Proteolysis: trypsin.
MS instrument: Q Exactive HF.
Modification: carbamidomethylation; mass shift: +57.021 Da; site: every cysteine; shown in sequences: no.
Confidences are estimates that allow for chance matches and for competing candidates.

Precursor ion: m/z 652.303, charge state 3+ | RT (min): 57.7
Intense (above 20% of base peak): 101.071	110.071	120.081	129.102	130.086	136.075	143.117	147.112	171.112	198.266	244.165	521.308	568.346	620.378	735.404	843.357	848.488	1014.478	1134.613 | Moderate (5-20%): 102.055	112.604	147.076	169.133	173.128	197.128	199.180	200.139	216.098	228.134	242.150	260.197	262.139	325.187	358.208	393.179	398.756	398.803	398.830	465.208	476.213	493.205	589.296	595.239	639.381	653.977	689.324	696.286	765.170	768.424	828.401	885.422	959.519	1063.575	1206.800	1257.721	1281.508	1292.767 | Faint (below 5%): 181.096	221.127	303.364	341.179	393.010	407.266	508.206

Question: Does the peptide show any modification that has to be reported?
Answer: No, none to report.

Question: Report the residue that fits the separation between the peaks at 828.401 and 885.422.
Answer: Delta = 57.021; match: glycine (G) (residue mass 57.021).

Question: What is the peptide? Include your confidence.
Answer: ANATHYGLGAGVFTSDMDK [near certain, 99%]

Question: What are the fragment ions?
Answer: 147.112 y(1) +K | 262.139 y(2) +D | 393.179 y(3) +M | 508.206 y(4) +D | 595.239 y(5) +S | 696.286 y(6) +T | 843.357 y(7) +F | 828.401 b(8) | 885.422 b(9) +G | 129.102 y(1)-H2O | 130.086 y(1)-NH3 | 228.134 int. GLG | 110.071 imm H | 120.081 imm F | 136.075 imm Y
Apparently also in the isolation window: AVASQLDVNFLK (2+, m/z 652.86): 171.112 b(2) | 242.150 b(3) | 260.197 y(2) | 407.266 y(3) | 521.308 y(4) | 620.378 y(5) | 735.404 y(6) | 848.488 y(7) | 1063.575 y(9) | 1134.613 y(10)